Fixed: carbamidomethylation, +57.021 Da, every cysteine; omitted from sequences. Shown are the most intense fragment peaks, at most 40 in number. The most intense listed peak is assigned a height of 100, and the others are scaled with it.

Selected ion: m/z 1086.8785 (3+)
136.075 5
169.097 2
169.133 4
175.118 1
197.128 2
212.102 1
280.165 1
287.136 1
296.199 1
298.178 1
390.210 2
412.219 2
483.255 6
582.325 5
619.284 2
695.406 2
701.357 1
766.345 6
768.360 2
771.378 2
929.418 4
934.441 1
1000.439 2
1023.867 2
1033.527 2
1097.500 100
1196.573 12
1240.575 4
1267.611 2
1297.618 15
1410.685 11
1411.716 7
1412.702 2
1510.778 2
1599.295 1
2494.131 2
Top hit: [Carbamyl]-MKEIAEAYLGKTVTNAVVTVPAYFNDSQR (0.90)
Mods: carbamylation on the N-terminus | Explained intensity: 74% | Residues whose order the peaks leave open: M1-V18, N25-D26, S27-Q28
Interpreted peaks:
136.075 5 immonium Y
169.097 2 int(PA)
169.133 4 int(VP-CO)
175.118 1 y1
197.128 2 int(VP)
212.102 1 ?
280.165 1 int(TVP-H2O)
287.136 1 int(TNA)
296.199 1 ?
298.178 1 int(TVP)
390.210 2 y3
412.219 2 ?
483.255 6 ?
582.325 5 ?
619.284 2 y5
695.406 2 ?
701.357 1 ?
766.345 6 y6
768.360 2 ?
771.378 2 ?
929.418 4 y7
934.441 1 ?
1000.439 2 y8
1023.867 2 ?
1033.527 2 ?
1097.500 100 y9
1196.573 12 y10
1240.575 4 ?
1267.611 2 ?
1297.618 15 y11
1410.685 11 ?
1411.716 7 ?
1412.702 2 ?
1510.778 2 ?
1599.295 1 ?
2494.131 2 ?

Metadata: The sample material stems from Homo sapiens. enzyme=trypsin. The spectra were recorded with HCD fragmentation.